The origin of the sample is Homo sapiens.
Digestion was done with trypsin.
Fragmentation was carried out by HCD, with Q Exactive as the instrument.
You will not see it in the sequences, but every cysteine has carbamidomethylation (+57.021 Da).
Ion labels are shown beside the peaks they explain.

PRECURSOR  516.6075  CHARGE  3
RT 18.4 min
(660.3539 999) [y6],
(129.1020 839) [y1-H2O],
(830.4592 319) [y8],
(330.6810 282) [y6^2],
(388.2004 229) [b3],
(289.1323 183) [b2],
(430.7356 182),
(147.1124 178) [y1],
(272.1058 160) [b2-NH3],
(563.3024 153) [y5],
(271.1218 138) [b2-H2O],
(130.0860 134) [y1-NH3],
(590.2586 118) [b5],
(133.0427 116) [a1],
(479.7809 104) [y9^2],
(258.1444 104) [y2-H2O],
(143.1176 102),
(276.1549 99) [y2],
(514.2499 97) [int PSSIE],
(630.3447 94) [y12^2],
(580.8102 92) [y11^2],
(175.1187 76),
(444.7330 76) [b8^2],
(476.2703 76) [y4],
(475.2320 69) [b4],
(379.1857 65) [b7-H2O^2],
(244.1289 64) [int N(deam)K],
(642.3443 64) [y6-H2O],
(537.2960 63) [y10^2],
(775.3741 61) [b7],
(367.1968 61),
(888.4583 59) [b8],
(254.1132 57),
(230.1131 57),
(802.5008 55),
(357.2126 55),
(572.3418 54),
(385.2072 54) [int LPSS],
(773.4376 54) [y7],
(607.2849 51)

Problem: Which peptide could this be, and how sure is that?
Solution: CKVSN(deam)KGLPSSIEK
Estimated confidence: near certain, 99%

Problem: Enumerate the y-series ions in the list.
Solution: y1, y2, y4, y5, y6, y7, y8, y9, y10, y11 and y12.